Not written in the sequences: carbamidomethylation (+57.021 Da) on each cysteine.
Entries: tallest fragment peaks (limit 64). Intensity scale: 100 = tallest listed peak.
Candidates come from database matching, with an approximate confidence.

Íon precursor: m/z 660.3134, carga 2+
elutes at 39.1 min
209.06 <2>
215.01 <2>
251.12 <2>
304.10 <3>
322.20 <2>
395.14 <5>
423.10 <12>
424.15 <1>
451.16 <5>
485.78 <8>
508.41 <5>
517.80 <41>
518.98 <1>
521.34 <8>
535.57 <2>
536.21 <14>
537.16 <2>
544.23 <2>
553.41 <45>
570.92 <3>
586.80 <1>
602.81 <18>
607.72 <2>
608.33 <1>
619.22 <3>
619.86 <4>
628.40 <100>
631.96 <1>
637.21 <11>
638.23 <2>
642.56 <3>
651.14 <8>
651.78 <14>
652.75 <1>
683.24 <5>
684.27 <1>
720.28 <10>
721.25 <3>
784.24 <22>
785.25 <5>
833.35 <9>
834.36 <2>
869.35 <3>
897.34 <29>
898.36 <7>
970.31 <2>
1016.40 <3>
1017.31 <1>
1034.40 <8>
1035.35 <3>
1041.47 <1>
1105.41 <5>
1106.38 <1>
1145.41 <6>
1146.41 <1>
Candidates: {"DVAHLM[Oxidation]WFER": "firm"}
Modified residues: oxidation on M6
Bond coverage: 9 of 9
Fragment assignments: {"553.41": "y8²⁺", "517.80": "y7²⁺", "897.34": "y6", "784.24": "y5", "602.81": "y9²⁺", "536.21": "b5", "423.10": "b4", "637.21": "y4", "1034.40": "y7", "651.14": "prec-H2O²⁺", "898.36": "y6 M+1", "1145.41": "b9", "683.24": "b6", "1105.41": "y8", "395.14": "a4", "451.16": "y3", "785.25": "y5 M+1", "619.22": "y4-H2O", "869.35": "b7", "1035.35": "y7 M+1", "304.10": "y2", "638.23": "y4 M+1", "537.16": "b5 M+1", "215.01": "b2", "1146.41": "b9 M+1", "1106.38": "y8 M+1", "424.15": "b4 M+1", "684.27": "b6 M+1"}

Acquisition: Sample conditions: run type: standard; material: synthetic tryptic peptide pool. The spectra come from Orbitrap Fusion ETD, and fragmentation was by CID. Fragment m/z values are accurate only to about 0.5. No biological sample was used; the peptides were synthesised.